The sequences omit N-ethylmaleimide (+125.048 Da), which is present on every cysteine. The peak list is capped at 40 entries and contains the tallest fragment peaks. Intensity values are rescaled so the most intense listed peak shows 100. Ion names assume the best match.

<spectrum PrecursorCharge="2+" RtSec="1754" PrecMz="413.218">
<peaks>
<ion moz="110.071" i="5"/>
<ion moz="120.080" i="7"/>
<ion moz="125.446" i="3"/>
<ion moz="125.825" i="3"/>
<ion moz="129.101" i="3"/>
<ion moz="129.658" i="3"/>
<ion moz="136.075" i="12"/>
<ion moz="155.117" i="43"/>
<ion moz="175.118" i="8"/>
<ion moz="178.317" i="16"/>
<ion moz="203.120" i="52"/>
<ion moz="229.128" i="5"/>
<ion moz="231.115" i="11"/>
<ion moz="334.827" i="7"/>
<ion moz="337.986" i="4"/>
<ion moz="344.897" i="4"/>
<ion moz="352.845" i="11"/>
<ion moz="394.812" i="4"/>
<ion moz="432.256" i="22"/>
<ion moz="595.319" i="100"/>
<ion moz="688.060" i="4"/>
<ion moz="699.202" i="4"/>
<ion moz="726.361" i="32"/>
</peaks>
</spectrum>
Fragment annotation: 175.118 [y(1) +R]; 432.256 [y(4) +SVA]; 595.319 [y(5) +Y]; 726.361 [y(6) +M]; 231.115 [b(2) +VM]; 229.128 [y(2)-NH3]; 203.120 [a(2)]; 136.075 [Imm-Y]
Possible identities:
* VMYSVAR: 98%
Modifications: none
Chemical formula: C36H60N10O10S
Calculated mass: 824.4215 Da
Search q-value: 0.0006
Measured neutral mass: 824.421 Da
Order not fixed by the main ion series: S4-A6

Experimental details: Species listed for the study: Yarrowia lipolytica and Rhodotorula toruloides. Enzyme used for proteolysis: trypsin. MS2 fragmentation method: HCD.